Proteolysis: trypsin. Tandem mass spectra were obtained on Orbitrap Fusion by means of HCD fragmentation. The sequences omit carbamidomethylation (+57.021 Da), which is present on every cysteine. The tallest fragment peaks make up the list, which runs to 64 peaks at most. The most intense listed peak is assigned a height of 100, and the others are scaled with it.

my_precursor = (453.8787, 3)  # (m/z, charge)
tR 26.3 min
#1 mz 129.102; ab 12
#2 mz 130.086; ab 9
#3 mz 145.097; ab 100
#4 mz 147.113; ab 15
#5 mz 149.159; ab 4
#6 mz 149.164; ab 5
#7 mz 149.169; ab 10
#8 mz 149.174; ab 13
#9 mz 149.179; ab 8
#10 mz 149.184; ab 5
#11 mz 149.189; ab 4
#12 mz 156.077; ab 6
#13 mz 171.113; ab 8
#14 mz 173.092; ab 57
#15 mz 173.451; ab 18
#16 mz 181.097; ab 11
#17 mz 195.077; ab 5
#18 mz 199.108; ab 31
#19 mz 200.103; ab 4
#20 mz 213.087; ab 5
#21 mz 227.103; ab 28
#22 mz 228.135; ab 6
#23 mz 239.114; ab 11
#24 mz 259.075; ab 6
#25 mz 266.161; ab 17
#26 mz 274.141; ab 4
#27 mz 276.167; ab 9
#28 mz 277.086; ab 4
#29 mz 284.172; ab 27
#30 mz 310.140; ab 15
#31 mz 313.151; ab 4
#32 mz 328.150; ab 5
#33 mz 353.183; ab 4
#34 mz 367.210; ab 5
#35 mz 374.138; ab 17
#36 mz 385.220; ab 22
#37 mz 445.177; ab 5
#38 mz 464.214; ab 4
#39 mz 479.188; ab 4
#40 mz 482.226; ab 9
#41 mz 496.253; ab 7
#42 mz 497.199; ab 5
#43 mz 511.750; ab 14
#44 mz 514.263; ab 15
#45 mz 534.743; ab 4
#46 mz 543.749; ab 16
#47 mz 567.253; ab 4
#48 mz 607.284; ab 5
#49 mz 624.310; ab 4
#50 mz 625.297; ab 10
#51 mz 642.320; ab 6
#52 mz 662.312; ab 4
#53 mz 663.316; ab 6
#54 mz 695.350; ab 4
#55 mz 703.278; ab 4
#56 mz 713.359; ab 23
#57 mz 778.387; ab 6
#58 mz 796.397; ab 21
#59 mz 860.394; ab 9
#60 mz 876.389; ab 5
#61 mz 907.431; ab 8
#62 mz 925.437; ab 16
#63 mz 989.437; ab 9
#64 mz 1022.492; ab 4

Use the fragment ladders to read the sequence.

Neutral mass 1358.614 Da (precursor m/z 453.8787, 3+).

In the y series, reading runs from the C-terminus and begins at water plus a proton (19.018):
y1 147.113: +128.095 = K
y2 284.172: +137.059 = H
y3 385.220: +101.048 = T
y4 514.263: +129.043 = E
y5 642.320: +128.057 = Q
y6 713.359: +71.039 = A
y7 860.394: +147.035 = M(+15.99)
y8 989.437: +129.043 = E
MH+ - last y ion: 370.18 = an open gap

b series, read from the N-terminus, starting from a proton (1.007):
b2 173.092: +172.085 = maybe A + T; order not shown
b3 274.141: +101.049 = T

Between the cleavages of b 274.141 and y 989.437, by the precursor mass: 97.05 = P

Putting the steps together: [gap 172.085]TPEM(+15.99)AQETHK. This is not a full sequence.

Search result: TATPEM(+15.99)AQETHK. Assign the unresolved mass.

TA accounts for the 172.085 gap (calc. 172.085).
The peptide's calculated mass is 1358.614 Da.

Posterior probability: 99%
Assigned peaks:
m/z 129.10: y1-H2O
m/z 130.09: y1-NH3
m/z 145.10: a2
m/z 147.11: y1
m/z 171.11: int(TP-CO)
m/z 173.09: b2
m/z 181.10: int(TP-H2O)
m/z 199.11: int(TP)
m/z 200.10: int(AQ)
m/z 227.10: int(PE)
m/z 239.11: int(TH)
m/z 259.08: int(EM(+15.99)-H2O)
m/z 266.16: y2-H2O
m/z 274.14: b3
m/z 277.09: int(EM(+15.99))
m/z 284.17: y2
m/z 310.14: int(TPE-H2O)
m/z 313.15: y5-NH3++
m/z 328.15: int(TPE)
m/z 353.18: b4-H2O
m/z 367.21: y3-H2O
m/z 374.14: int(PEM(+15.99))
m/z 385.22: y3
m/z 445.18: int(PEM(+15.99)A)
m/z 482.23: b5-H2O
m/z 496.25: y4-H2O
m/z 511.75: y9-CH4SO++
m/z 514.26: y4
m/z 534.74: y9-H2O++
m/z 543.75: y9++
m/z 624.31: y5-H2O
m/z 625.30: y5-NH3
m/z 642.32: y5
m/z 695.35: y6-H2O
m/z 713.36: y6
m/z 796.40: y7-CH4SO
m/z 860.39: y7
m/z 925.44: y8-CH4SO
m/z 989.44: y8
m/z 1022.49: y9-CH4SO